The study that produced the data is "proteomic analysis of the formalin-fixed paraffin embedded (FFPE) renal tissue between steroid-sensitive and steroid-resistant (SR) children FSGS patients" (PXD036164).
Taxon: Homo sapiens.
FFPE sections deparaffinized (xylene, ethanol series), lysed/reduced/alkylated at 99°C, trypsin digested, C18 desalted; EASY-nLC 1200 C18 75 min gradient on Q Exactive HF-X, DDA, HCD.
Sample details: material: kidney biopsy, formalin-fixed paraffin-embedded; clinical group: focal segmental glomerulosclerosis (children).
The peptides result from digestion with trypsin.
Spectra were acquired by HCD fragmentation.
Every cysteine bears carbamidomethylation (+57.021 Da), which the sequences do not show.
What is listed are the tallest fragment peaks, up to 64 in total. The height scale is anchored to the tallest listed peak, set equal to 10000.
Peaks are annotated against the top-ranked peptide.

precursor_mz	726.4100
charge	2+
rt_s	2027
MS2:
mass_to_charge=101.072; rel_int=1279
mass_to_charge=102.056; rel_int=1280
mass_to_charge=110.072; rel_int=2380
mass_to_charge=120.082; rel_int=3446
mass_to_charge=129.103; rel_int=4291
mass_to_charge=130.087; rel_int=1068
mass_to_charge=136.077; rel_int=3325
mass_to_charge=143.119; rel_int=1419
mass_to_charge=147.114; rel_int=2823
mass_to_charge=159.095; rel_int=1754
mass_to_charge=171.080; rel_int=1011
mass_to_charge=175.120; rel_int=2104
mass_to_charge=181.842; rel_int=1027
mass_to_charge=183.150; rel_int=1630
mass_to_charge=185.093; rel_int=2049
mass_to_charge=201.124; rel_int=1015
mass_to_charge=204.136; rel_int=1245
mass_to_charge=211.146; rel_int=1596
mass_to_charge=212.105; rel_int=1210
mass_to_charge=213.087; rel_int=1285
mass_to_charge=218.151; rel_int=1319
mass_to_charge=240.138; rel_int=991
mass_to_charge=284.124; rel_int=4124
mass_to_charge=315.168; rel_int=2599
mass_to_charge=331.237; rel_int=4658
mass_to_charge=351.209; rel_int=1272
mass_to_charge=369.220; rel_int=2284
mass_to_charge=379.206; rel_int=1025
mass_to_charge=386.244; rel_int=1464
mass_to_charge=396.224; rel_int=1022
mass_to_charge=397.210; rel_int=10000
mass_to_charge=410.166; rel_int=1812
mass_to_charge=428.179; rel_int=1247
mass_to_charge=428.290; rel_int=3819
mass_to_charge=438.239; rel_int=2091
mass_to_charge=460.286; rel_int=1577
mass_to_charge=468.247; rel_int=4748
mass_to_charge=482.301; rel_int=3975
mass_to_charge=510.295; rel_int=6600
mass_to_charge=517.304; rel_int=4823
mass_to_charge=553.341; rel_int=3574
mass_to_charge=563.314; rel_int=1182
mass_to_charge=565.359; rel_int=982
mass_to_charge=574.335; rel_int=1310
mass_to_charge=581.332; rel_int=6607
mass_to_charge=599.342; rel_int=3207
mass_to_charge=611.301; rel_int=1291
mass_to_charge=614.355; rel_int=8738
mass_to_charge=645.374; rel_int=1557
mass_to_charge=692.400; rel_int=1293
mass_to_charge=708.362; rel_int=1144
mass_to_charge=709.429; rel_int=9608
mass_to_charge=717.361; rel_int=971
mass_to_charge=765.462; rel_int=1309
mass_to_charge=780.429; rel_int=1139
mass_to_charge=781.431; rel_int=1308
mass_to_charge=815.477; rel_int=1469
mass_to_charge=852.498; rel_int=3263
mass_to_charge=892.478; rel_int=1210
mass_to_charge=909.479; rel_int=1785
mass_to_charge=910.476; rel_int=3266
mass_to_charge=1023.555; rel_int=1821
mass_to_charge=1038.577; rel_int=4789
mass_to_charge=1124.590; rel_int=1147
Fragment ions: y1 +K at 147.114, y3 +AL at 331.237, y4 +P at 428.290, y7 +SIH at 765.462, y8 +S at 852.498, y9 +W at 1038.577, b4 at 315.168, y1-H2O at 129.103, y1-NH3 at 130.087, y12-H2O²⁺ at 645.374, b3-H2O at 240.138, b5-H2O at 396.224, imm(H) at 110.072, imm(W) at 159.095
Call: GSLGVWSSIHPALK
Conf.: almost certain, 98%
PTMs: none
Calculated mass: 1450.7932 Da
Precursor error: +8.4 ppm
Matched intensity: 22%
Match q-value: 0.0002
Protein: Sodium-dependent neutral amino acid transporter B(0)AT1 (SLC6A19, Q695T7)
Location: 99-112
Species: Homo sapiens
Looks chimeric with: DPNTIETLQSFGK, charge 2, m/z 725.37; its peaks: y2 at 204.136, b2 at 213.087, b4 at 428.179, y4 at 438.239, y7 at 780.429, y8 at 909.479